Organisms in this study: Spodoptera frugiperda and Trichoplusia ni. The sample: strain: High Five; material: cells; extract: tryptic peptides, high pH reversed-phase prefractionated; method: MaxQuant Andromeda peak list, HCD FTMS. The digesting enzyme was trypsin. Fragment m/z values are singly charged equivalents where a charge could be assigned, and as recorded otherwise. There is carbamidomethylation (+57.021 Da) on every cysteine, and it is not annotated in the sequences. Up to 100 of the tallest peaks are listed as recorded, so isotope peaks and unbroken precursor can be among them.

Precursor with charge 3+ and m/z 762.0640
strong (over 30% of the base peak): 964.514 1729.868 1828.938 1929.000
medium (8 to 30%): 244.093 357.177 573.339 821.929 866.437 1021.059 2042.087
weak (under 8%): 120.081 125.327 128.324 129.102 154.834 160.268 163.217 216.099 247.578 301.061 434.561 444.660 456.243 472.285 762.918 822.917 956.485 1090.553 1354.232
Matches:
#1 NELVVSGELERELGADTPLSR | 90%
Modifications: none | Share of listed intensity explained: 66% | Bonds covered: 7 of 20 | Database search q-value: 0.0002 | From protein: Tuberin (LOC113508080, A0A7E5X383) | Protein positions: 28-48 | Neutral mass: 2283.170 Da
Annotation: 472.285 y4, 573.339 y5, 821.929 y15²⁺, 1729.868 y16, 1828.938 y17, 964.514 y18²⁺, 1021.059 y19²⁺, 244.093 b2, 357.177 b3, 456.243 b4, 216.099 a2